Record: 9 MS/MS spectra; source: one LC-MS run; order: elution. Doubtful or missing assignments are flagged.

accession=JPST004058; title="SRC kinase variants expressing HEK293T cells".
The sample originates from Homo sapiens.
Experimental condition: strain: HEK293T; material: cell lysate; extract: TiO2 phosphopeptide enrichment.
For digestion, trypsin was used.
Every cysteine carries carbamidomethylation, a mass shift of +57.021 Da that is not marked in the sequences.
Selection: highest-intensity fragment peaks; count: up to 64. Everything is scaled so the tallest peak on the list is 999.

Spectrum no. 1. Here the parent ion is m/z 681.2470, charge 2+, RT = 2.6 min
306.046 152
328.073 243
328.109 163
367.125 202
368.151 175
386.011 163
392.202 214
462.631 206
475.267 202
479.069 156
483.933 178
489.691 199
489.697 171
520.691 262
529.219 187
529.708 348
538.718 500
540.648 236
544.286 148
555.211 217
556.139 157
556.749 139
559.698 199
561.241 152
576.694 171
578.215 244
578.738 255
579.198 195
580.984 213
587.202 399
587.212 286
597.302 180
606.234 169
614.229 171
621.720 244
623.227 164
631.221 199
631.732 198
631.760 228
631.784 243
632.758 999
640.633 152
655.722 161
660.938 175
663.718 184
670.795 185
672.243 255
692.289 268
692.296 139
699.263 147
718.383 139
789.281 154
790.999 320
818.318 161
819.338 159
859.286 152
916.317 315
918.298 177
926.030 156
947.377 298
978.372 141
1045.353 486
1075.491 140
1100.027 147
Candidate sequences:
- TSQEGS[+79.9663]SDDAER (0.85)
Modified residues: phosphorylation on S6
Theoretical neutral mass: 1360.4780 Da
Order taken from the database: T1-S2, S7-R12
Marked peaks:
587.202	y10^2
621.720	y11-18^2
672.243	prec-18^2
692.289	y6
859.286	y7
916.317	y8
947.377	y9-98
1045.353	y9

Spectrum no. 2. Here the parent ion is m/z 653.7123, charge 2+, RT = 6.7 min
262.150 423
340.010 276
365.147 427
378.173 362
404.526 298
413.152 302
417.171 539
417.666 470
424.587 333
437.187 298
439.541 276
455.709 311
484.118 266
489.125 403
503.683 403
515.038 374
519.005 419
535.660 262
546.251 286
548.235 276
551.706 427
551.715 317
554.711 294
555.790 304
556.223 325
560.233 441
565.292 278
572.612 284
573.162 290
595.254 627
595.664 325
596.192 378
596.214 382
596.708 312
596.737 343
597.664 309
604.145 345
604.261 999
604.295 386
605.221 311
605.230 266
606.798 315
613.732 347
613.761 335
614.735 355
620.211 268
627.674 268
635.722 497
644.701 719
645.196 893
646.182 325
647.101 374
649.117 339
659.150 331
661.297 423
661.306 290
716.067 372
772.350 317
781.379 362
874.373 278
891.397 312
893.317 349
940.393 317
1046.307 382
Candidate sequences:
- DY[+79.9663]DRGY[+79.9663]DSR (0.90)
Modified residues: phosphorylation on Y2 and phosphorylation on Y6
Theoretical neutral mass: 1305.4064 Da
Order taken from the database: Y2-D3, R4-G5, Y6-D7, S8-R9
Marked peaks:
262.150	y2
417.171	y6^2
596.192	y8^2
620.211	y4
644.701	prec-18^2
645.196	prec-17^2

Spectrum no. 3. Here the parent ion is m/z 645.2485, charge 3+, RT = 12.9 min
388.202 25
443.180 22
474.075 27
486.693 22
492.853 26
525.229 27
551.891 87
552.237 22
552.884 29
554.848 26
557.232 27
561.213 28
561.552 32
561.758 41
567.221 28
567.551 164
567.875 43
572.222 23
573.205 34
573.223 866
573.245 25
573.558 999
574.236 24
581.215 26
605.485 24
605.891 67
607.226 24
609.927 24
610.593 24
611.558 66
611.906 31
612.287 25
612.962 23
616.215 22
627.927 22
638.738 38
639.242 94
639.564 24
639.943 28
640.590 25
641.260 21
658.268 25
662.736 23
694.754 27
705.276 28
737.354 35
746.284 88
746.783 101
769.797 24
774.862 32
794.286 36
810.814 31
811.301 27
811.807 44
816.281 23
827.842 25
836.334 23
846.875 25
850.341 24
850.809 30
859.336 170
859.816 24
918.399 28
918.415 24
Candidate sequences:
- TDPENTDY[+79.9663]TM[+15.9949]EHGATR (0.90)
Modified residues: phosphorylation on Y8 and oxidation on M10
Theoretical neutral mass: 1932.7197 Da
Order taken from the database: T1-D2, N5-T6, D7-Y8, T9-R16
Marked peaks:
443.180	b4
572.222	y9-18^2
573.223	y14^3
573.558	y14^3 M+1
638.738	y10^2
639.242	prec-18^3
658.268	b6
746.284	y12^2
746.783	y12^2 M+1
810.814	y13^2
850.341	y14-18^2
850.809	y14-17^2
859.336	y14^2
918.415	y8

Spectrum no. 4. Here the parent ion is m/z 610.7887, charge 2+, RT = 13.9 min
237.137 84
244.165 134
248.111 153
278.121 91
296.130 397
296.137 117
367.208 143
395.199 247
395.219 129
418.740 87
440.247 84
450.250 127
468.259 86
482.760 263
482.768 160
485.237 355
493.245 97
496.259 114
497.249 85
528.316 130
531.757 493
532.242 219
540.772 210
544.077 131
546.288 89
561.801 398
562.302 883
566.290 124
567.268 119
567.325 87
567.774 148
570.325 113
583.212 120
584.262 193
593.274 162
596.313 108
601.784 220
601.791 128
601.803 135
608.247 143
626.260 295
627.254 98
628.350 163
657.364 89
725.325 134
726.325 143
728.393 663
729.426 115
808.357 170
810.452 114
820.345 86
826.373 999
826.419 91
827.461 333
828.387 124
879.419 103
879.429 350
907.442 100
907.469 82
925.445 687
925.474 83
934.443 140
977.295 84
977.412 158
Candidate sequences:
- SAHVTVS[+79.9663]GGTPK (0.55)
- SAHVTVSGGT[+79.9663]PK (0.40)
The site of the modification is ambiguous.
Marked peaks, taking the likeliest candidate:
237.137	int. HV
244.165	y2
278.121	b3-18
296.137	b3
367.208	a4
395.199	b4
468.259	a5
482.768	y10-98^2
496.259	b5
531.757	y10^2
561.801	prec-98^2
567.268	y11^2
567.774	y11^2 M+1
601.784	prec-18^2
608.247	y6-18
626.260	y6
725.325	y7
728.393	y8-98
808.357	y8-18
826.373	y8
827.461	y9-98
879.429	b10-98
907.442	y9-18
925.445	y9
977.412	b10

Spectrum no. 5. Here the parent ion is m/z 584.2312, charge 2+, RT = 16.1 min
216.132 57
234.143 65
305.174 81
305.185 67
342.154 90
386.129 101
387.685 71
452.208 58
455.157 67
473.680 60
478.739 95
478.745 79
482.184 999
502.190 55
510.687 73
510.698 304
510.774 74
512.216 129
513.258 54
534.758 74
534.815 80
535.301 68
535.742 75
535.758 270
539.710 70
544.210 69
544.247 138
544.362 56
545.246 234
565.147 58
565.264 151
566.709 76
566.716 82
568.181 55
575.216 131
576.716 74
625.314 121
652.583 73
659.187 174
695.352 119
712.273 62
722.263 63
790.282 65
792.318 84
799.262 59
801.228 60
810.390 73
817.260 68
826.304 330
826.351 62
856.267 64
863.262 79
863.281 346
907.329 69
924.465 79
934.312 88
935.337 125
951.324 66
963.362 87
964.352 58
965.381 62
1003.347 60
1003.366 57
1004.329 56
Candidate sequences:
- FGHY[+79.9663]YDASK (0.70)
- FGHYY[+79.9663]DASK (0.30)
The site of the modification is ambiguous.
Marked peaks, taking the likeliest candidate:
216.132	y2-18
234.143	y2
305.185	y3
342.154	b3
473.680	y7-17^2
482.184	y7^2
502.190	y8-17^2
510.698	y8^2
565.264	y5-18
575.216	prec-18^2
659.187	int. HY[+79.9663]YD
826.304	y6
863.281	b6
934.312	b7
963.362	y7
1003.347	b8-18

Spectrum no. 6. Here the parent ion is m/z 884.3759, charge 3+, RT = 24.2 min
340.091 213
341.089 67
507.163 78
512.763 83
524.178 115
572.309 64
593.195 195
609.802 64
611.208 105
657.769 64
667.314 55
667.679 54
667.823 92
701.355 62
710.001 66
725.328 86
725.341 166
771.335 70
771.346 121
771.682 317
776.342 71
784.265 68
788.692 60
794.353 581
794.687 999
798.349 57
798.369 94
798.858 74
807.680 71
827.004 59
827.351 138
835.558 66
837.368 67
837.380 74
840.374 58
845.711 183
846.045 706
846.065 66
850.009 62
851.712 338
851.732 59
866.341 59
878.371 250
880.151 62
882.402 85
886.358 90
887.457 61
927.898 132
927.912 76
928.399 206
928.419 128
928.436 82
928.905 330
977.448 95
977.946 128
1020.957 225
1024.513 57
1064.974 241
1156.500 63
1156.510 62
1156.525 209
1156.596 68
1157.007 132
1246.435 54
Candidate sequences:
- ATS[+79.9663]PSSSVSGDFDDGHHSVSTPGPSR (0.80)
- AT[+79.9663]SPSSSVSGDFDDGHHSVSTPGPSR (0.10)
The site of the modification is ambiguous.
Marked peaks, taking the likeliest candidate:
340.091	b3
512.763	y10^2
524.178	b5
593.195	b6-18
609.802	y12^2
611.208	b6
667.314	y13^2
701.355	y7
771.346	y23^3
771.682	y23^3 M+1
798.369	y15^2
851.712	prec-98^3
866.341	b9-18
878.371	prec-18^3
887.457	y9
927.898	y18^2
928.399	y18^2 M+1
928.905	y18^2 M+2
977.448	y19^2
977.946	y19^2 M+1
1020.957	y20^2
1024.513	y10
1156.510	y23^2
1157.007	y23^2 M+1

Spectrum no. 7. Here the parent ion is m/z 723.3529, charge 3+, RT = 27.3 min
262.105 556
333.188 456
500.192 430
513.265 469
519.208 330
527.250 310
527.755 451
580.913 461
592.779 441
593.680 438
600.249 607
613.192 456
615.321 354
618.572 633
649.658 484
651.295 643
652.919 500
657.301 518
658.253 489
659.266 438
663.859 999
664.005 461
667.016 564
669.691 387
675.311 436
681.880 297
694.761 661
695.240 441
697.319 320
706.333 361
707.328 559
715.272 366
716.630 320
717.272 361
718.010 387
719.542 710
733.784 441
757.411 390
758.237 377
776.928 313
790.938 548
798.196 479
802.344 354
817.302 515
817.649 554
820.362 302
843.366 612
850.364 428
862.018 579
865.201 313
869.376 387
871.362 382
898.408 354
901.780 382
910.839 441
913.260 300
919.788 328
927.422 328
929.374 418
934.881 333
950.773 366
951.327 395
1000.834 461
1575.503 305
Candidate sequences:
- KY[+79.9663]EDVKPLETQPAEIAEK (0.90)
Modified residues: phosphorylation on Y2
Theoretical neutral mass: 2167.0450 Da
Order taken from the database: K1-D4, P7-L8, E9-Q11, P12-K18
Marked peaks:
527.250	b8^2
697.319	b11-18^2
706.333	b11^2
715.272	b5
757.411	y7
776.928	y14^2
843.366	b6

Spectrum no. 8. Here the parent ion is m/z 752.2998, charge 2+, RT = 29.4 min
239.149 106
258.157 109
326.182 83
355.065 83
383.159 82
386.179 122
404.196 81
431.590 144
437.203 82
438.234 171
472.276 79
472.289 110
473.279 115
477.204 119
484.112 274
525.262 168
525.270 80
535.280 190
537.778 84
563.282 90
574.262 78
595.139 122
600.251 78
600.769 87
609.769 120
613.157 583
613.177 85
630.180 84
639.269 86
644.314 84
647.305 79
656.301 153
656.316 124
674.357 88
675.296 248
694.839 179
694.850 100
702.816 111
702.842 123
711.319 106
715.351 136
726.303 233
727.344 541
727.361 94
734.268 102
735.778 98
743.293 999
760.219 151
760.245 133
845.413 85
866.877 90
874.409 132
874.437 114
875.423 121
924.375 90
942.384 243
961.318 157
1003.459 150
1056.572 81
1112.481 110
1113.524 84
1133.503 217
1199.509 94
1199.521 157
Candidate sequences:
- QY[+79.9663]EEFAMSYQK (0.99)
Modified residues: phosphorylation on Y2
Theoretical neutral mass: 1502.5789 Da
Order taken from the database: Q1-E3, Y9-K11
Marked peaks:
355.065	b2-17
438.234	y3
484.112	b3-17
525.270	y4
613.157	b4-17
630.180	b4
639.269	y5-17
656.301	y5
727.344	y6
743.293	prec-18^2
760.219	b5-17
874.409	y7
961.318	b7-18
1003.459	y8

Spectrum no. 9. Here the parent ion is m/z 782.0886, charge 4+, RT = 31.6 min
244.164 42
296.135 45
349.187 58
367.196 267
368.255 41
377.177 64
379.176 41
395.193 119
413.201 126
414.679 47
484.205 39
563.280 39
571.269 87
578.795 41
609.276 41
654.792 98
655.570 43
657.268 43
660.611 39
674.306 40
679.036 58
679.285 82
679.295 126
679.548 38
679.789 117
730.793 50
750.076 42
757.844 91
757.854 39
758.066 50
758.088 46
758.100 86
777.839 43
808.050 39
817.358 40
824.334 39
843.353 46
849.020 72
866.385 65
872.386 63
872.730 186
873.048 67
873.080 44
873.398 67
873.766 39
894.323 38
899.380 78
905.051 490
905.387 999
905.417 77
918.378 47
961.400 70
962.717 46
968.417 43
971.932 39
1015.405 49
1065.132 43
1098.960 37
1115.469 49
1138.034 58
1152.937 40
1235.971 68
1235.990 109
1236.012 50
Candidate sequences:
- EPSVPASCAVSATYERS[+79.9663]PS[+79.9663]PAHLPDDPK (0.35)
- EPSVPASCAVSATY[+79.9663]ERSPS[+79.9663]PAHLPDDPK (0.20)
- EPSVPASCAVSATY[+79.9663]ERS[+79.9663]PSPAHLPDDPK (0.15)
The site of the modification is ambiguous.
Marked peaks, taking the likeliest candidate:
244.164	y2
395.193	b4-18
413.201	b4
563.280	b6-18
571.269	y5
657.268	y16^3
777.839	prec-17^4
849.020	y22^3
899.380	b9
905.051	y24^3
905.387	y24^3 M+1
961.400	b26^3
971.932	y17-98^2
1152.937	b21^2